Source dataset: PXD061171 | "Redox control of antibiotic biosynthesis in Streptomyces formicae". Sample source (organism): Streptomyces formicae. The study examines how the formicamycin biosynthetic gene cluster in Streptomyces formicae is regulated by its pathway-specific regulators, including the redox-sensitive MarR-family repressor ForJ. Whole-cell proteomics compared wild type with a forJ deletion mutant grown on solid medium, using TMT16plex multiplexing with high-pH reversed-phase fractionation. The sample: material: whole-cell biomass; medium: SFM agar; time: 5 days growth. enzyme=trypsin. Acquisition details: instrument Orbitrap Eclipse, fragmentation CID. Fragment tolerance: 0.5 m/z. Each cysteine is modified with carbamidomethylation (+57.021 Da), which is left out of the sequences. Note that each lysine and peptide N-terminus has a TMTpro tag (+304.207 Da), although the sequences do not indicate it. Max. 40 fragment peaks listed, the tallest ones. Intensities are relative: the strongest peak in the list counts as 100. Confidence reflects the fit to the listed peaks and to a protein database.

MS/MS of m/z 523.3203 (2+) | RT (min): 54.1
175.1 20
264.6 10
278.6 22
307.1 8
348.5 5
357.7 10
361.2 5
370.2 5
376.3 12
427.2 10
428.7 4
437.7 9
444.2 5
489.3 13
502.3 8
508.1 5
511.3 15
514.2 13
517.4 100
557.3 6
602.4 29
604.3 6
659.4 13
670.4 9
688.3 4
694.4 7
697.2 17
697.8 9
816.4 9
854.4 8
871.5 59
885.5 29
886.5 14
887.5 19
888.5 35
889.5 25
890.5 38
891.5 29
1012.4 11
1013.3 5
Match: ALIGPDR
Confidence in the match: 95%
Modified residues: only the fixed ones; Monoisotopic mass: 1044.6252 Da; Precursor mass error: +0.8 ppm; Cleavages seen: 5 of 6; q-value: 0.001; Stretches of unproven order: P5-D6
Assignments: 175.1 y1, 370.2 y3-NH3, 376.3 b1, 427.2 y4-NH3, 444.2 y4, 489.3 b2, 514.2 p-H2O++, 557.3 y5, 602.4 b3, 659.4 b4, 670.4 y6, 871.5 b6